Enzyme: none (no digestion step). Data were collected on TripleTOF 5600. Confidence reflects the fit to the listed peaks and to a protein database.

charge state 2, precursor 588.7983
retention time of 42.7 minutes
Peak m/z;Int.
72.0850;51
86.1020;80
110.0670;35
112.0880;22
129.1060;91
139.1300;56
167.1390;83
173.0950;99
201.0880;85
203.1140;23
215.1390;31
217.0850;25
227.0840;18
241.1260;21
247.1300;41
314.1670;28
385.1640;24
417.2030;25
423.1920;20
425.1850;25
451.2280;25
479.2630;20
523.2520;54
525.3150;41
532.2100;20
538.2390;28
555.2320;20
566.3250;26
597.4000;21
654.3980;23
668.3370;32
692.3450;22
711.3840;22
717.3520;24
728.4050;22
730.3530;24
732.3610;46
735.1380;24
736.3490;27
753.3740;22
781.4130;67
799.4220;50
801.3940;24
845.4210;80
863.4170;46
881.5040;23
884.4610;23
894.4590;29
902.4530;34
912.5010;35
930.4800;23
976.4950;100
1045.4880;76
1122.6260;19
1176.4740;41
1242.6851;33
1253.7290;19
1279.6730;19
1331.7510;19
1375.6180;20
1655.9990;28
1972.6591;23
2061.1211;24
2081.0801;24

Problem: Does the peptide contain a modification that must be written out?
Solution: Yes. Modification(s): oxidation on M7.

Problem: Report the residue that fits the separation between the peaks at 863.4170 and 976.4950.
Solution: Peak-to-peak difference 113.0780; matches leucine or isoleucine (L/I), residue mass 113.0841.

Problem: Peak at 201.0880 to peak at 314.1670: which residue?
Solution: A difference of 113.0790 is observed; it matches leucine or isoleucine (L/I), residue mass 113.0841.

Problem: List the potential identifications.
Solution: AEIARLM(ox)EDL (firm)

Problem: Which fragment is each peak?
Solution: 112.0880 = immonium R-NH3, 173.0950 = a2, 201.0880 = b2, 247.1300 = y2, 314.1670 = b3, 523.2520 = b9++, 654.3980 = b6, 845.4210 = y7-H2O, 863.4170 = y7, 930.4800 = b8, 976.4950 = y8, 1045.4880 = b9

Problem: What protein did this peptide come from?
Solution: Protein S100-A6 (S100A6, P06703), residues 51 to 60.